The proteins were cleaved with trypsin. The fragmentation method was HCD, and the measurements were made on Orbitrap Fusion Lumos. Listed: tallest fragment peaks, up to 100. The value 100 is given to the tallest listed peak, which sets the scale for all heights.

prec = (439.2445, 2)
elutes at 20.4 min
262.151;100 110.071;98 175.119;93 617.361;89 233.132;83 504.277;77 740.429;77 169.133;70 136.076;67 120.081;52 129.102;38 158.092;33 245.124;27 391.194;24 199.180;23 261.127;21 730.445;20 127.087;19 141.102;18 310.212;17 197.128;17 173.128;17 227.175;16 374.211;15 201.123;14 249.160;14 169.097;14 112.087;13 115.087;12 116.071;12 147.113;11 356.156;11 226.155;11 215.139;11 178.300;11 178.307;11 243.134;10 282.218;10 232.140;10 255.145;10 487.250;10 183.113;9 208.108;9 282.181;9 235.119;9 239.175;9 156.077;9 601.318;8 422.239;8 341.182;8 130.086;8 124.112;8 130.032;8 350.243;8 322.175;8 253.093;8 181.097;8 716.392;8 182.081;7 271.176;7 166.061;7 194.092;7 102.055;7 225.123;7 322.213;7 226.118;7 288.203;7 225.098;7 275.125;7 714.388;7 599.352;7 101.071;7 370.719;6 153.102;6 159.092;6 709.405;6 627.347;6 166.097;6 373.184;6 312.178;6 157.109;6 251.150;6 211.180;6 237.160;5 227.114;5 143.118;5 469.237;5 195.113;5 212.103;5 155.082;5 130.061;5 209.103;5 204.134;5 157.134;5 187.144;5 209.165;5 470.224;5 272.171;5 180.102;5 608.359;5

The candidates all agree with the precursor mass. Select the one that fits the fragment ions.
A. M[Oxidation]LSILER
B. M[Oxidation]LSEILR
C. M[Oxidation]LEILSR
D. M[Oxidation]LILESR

D.

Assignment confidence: 99%
Matched peaks: y1 175.119 | y2 262.151 | y3 391.194 | y4 504.277 | y5 617.361 | y6 730.445 | b2 261.127 | b3 374.211 | y1-H2O 157.109 | y1-NH3 158.092 | y2-NH3 245.124 | y3-H2O 373.184 | y4-NH3 487.250 | y5-H2O 599.352 | b2-CH4SO 197.128 | b3-CH4SO 310.212 | a2 233.132 | immonium E 102.055 | immonium R-NH3 112.087